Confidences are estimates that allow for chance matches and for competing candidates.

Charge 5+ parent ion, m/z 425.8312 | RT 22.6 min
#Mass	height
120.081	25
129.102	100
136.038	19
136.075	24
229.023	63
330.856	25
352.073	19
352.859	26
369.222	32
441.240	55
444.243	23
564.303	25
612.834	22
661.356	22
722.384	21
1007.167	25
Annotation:
y3: 369.222
y9 3+: 330.856
y10 2+: 564.303
y11 2+: 612.834
y12 2+: 661.356
y12 3+: 441.240
y7-H2O: 722.384
Imm-Y: 136.075
Best hit: KEGKYTPPPHHIGKGEPRP, 90%
Modified residues: none
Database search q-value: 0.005
Protein: NADH dehydrogenase [ubiquinone] iron-sulfur protein 5 (NDUFS5, O43920)
Location: 88-106
Order taken from the database: K1-P7, H11-E16, P17-P19

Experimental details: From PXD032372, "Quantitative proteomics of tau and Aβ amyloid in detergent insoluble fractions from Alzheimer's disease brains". organism=Homo sapiens. Sarkosyl-insoluble pellets from frontal cortex of Alzheimer's disease brains were analysed by quantitative proteomics to measure amyloid-beta and tau peptides and their modifications. All runs are from AD brains; there is no control group. The sample: material: frontal cortex; clinical group: Alzheimer's disease. Protein digestion was performed with Lys-N. Fragmentation: HCD; instrument: Orbitrap Eclipse.